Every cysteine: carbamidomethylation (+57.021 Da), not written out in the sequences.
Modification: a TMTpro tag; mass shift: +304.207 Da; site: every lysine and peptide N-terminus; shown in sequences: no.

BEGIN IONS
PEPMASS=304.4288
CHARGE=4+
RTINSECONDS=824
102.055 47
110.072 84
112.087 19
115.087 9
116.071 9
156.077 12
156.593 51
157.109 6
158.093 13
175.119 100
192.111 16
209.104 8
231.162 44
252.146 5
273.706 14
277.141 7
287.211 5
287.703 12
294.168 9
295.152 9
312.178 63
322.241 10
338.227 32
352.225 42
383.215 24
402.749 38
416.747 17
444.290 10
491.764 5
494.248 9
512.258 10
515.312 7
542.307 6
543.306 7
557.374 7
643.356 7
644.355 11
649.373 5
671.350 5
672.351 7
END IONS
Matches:
1. RLEEAHR | 99%
Theoretical neutral mass: 1213.6852 Da
Share of listed intensity explained: 74%
Cleavages seen: 6 of 6
Protein match: Spectrin beta chain, non-erythrocytic 1 (SPTBN1, Q01082)
Residues: 1587-1593
Taxon: Homo sapiens
Order taken from the database: none
Matched peaks: 102.055 (imm E); 110.072 (imm H); 112.087 (imm R-NH3); 156.593 (y2^2); 157.109 (y1-H2O); 158.093 (y1-NH3); 175.119 (y1); 192.111 (y3^2); 209.104 (int AH); 231.162 (b1^2); 287.703 (b2^2); 294.168 (y2-H2O); 295.152 (y2-NH3); 312.178 (y2); 352.225 (b3^2); 383.215 (y3); 416.747 (b4^2); 494.248 (y4-H2O); 512.258 (y4); 557.374 (b2-NH3)

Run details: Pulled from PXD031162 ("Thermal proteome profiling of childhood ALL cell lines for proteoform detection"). The sample under study is from Homo sapiens. Thermal proteome profiling of 20 childhood B cell precursor acute lymphoblastic leukemia cell lines was used to detect functional proteoform groups from peptide melting curves and to link proteoform thermal stability to drug sensitivity. Each TMTpro 16-plex set combines eight heating temperatures (41–63 °C) of two cell lines and was deeply fractionated by HiRIEF before LC-MS/MS. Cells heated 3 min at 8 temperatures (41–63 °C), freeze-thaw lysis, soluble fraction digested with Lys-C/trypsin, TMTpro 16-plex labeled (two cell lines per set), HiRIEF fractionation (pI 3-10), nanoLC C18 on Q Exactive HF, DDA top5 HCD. Sample conditions: material: cells; health: childhood B cell precursor acute lymphoblastic leukemia; extract: soluble protein after heat treatment; fraction: 55. Digest: trypsin. Fragmentation: HCD; instrument: Q Exactive HF.